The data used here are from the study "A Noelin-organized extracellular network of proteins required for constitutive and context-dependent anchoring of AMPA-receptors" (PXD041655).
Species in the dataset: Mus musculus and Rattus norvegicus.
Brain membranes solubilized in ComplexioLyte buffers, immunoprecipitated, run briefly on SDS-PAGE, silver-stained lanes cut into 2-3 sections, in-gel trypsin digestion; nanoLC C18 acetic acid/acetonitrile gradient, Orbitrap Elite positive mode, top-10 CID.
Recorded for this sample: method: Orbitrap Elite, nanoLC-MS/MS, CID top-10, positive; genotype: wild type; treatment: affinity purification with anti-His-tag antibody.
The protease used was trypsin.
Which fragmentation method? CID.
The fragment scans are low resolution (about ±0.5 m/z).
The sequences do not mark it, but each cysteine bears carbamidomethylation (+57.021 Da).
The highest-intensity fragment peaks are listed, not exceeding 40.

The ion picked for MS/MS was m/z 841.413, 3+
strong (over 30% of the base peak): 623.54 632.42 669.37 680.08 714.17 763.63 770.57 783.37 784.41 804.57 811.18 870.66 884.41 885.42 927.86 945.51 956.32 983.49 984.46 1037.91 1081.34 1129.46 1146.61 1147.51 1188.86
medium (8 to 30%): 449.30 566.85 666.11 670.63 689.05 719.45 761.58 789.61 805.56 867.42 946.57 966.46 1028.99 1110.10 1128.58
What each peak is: 1146.61 y_11 | 884.41 y_9 | 783.37 y_8 | 945.51 b_9 | 1147.51 y_11 13C | 770.57 b_14^2 | 1037.91 b_19^2 | 983.49 y_10 | 956.32 b_18^2 | 669.37 y_7 | 927.86 b_17^2 | 1081.34 b_20^2 | 632.42 b_12^2 | 1188.86 b_23^2 | 870.66 b_16^2 | 946.57 b_9 13C | 761.58 b_14-H2O^2 | 449.30 y_5 | 867.42 y_9-NH3 | 719.45 b_7 | 966.46 y_10-NH3 | 689.05 b_13^2 | 1128.58 y_11-H2O | 1028.99 b_19-NH3^2 or b_19-H2O^2 | 789.61 y_15^2
Ranking:
1. RSAGEAFIICGTLYVTNGYSGGTK (almost certain)
PTMs: only the fixed ones; Formula: C110H172N30O36S; Matched intensity: 63%; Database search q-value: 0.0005; Precursor neutral mass: 2521.217 Da; Order not fixed by the main ion series: R1-F7, C10-T12, G21-T23